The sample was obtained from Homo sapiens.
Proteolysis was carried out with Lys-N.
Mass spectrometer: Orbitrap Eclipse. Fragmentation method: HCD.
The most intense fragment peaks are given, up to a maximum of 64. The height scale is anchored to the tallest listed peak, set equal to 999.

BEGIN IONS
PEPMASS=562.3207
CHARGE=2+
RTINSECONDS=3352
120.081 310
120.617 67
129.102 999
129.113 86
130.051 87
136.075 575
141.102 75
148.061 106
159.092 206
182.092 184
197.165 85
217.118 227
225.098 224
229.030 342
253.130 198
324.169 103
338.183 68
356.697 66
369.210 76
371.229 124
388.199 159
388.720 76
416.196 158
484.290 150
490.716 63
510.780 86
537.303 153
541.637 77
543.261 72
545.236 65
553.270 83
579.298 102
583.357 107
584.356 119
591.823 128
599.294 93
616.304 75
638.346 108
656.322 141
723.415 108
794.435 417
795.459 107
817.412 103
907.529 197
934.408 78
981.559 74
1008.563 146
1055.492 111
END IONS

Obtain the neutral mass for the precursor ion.
1122.627 Da; that is (m/z − 1.00728) times 2.

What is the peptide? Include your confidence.
* KEIPAPSALTP - 99%

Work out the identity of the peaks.
217.118 (y2); 371.229 (b3); 723.415 (b7); 794.435 (b8); 907.529 (b9); 1008.563 (b10); 638.346 (y7-H2O); 388.720 (b8-H2O++)

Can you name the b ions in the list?
b3, b7, b8, b9 and b10.